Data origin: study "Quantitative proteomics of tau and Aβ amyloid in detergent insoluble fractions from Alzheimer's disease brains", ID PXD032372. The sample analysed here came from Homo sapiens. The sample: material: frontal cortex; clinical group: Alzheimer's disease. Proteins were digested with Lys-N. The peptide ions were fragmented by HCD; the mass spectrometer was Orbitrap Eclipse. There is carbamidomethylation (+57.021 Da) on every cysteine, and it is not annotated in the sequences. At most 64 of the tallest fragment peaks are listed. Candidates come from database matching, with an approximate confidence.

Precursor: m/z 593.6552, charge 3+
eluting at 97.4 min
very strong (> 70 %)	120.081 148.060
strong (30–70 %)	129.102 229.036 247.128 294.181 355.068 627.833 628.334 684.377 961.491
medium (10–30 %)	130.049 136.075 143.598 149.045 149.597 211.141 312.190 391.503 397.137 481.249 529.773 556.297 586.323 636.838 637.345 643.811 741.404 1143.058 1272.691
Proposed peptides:
1) KHSQFIGYPITLFVE, 0.99
PTMs: none; Precursor mass error: +1.9 ppm; Explained intensity: 67%; Cleavages seen: 8 of 14; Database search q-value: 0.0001; Measured neutral mass: 1777.944 Da
Peaks accounted for: 120.081: imm. F, 130.049: y1-H2O, 136.075: imm. Y, 148.060: y1, 247.128: y2, 294.181: int(PIT-H2O), 312.190: int(PIT), 481.249: b4, 529.773: b9++, 586.323: b10++, 627.833: b11-H2O++, 628.334: b11-NH3++, 636.838: b11++, 637.345: b11++ isotope, 684.377: b12-H2O++, 741.404: b6, 961.491: b8